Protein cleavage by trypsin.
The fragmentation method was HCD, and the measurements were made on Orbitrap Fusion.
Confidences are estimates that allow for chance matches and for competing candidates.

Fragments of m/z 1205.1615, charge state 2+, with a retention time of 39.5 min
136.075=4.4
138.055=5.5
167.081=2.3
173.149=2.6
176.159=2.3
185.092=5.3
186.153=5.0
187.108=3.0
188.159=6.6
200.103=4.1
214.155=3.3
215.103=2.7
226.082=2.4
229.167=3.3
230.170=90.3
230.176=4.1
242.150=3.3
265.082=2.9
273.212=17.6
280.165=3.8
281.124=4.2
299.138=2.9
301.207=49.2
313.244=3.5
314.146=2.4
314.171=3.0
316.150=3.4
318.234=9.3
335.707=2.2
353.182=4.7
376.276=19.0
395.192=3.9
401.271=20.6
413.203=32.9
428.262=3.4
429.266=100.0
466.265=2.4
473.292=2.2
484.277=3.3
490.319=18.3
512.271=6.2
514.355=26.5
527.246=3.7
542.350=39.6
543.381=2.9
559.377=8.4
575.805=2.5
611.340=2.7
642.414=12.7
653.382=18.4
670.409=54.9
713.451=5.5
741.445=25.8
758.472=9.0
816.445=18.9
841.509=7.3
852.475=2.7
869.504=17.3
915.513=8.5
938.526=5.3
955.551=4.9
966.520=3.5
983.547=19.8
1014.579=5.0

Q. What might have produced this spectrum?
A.
- [TMT6plex]-AQIQAQNPSIDVVYYNK[TMT6plex] (99%)

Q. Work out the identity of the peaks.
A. 429.266: b2; 230.170: whole tag; 670.409: b4; 301.207: b1; 542.350: b3; 413.203: PSID internal; 514.355: a3; 741.445: b5; 401.271: a2; 983.547: b7; 376.276: y1; 816.445: y4; 653.382: y3; 490.319: y2; 273.212: a1; 869.504: b6; 642.414: a4; 915.513: y5; 841.509: a6; 512.271: PSIDV internal; 713.451: a5; 185.092: PS internal; 1014.579: y6; 955.551: a7; 136.075: imm. Y; 200.103: QA internal; 966.520: b7-NH3; 316.150: SID internal; 242.150: QI internal; 214.155: QI-CO internal; 187.108: DV-CO internal; 314.171: DVV internal; 852.475: b6-NH3; 611.340: PSIDVV internal; 215.103: DV internal; 314.146: AQN internal; 167.081: PS-H2O internal; 473.292: y2-NH3

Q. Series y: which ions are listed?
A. y1, y2, y3, y4, y5 and y6.

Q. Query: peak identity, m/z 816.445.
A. Assignment for m/z 816.445: y4, i.e. the last 4 residues (YYNK), charge 1+.